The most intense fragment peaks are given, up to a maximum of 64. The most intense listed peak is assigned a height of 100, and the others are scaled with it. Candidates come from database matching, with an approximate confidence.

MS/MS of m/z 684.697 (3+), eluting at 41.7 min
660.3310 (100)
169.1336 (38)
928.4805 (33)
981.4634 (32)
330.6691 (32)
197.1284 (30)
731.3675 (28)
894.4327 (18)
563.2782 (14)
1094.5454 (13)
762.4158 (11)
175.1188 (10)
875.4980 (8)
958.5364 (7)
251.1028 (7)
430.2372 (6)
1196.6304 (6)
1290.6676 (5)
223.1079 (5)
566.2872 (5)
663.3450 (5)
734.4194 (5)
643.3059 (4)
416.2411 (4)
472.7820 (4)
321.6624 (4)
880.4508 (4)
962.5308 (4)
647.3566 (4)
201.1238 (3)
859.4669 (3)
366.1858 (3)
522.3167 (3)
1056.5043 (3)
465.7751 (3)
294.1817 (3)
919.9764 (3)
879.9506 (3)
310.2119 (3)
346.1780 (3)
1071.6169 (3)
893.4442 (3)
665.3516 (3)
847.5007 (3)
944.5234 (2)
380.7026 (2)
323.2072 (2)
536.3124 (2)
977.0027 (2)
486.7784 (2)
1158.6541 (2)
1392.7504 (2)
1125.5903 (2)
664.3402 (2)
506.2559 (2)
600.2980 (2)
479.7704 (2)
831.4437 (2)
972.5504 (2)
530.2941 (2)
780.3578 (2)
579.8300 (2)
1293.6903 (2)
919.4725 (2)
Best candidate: VPPPKNEPVLSYAPGTTER (near certain)
Bond coverage: 13 of 18 | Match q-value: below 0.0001 | Organism: Myxococcus xanthus | Neutral mass: 2051.069 Da | Order taken from the database: P4-E7, T16-E18
Peak annotations:
a2	169.13
y1	175.12
b2	197.13
int(LS)	201.12
int(SY-CO)	223.11
int(SY)	251.10
b3	294.18
int(PVL)	310.21
y6-H2O++	321.66
int(PPK)	323.21
y6++	330.67
y7++	366.19
b8++	430.24
b9++	479.77
y4	506.26
b10++	536.31
y5	563.28
b11++	579.83
y6-NH3	643.31
y6	660.33
int(PPPKNE)	663.35
y7	731.37
a7	734.42
b7	762.42
b8	859.47
y16++	879.95
y16++ isotope	880.45
y8	894.43
y17-H2O++	919.47
y17-H2O++ isotope	919.98
y17++	928.48
b9	958.54
y18++	977.00
y9	981.46
b10	1071.62
y10	1094.55
b11	1158.65
y12	1290.67
b13	1392.75

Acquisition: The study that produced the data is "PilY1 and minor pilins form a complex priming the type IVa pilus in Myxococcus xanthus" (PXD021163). The sample was obtained from Myxococcus xanthus DK 1622. The sample: strain: DK1622 derivative. The proteins underwent trypsin digestion. The data come from Q Exactive.